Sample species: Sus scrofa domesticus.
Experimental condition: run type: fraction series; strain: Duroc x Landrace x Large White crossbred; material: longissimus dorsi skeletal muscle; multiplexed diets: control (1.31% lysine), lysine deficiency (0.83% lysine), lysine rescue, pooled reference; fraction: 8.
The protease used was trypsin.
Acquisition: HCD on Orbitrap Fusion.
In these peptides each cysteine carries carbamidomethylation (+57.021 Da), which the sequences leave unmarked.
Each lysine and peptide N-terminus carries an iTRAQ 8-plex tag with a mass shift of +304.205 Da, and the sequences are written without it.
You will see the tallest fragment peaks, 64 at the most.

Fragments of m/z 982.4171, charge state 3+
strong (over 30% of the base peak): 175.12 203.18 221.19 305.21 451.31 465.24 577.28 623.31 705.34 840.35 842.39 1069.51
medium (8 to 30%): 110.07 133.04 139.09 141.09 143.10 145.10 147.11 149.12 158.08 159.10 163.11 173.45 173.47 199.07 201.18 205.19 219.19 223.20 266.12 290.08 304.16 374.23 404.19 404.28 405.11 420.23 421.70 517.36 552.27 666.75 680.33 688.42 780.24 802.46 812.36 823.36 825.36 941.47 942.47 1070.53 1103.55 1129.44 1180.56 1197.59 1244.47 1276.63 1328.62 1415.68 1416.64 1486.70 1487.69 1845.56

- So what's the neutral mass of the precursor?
  Neutral mass = 3 × (m/z − 1.00728) = 2944.229 Da.

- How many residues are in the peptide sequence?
  The peptide is 22 residues long.

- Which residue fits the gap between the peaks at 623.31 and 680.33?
  A gap of 57.02 fits glycine (G), residue mass 57.02.

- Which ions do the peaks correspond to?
  175.12,y1
304.16,y2
577.28,y4
705.34,y5
842.39,y6
421.70,y6(2+)
941.47,y7
1069.51,y8
1197.59,y9
1328.62,y10
1415.68,y11
1486.70,y12
465.24,b1
552.27,b2
623.31,b3
680.33,b4
840.35,b5
1129.44,b7
1244.47,b8
825.36,y6-17
1180.56,y9-17
266.12,int(HQ)
290.08,int(CE)
110.07,H immonium
133.04,C(cam) immonium
942.47,y7 13C
1487.69,y12 13C

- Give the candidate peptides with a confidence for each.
  #1 CSAGCCEDSQASMQQVHQCIER, 99%

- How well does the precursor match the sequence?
  Theoretical m/z 982.4172; mass error -0.1 ppm.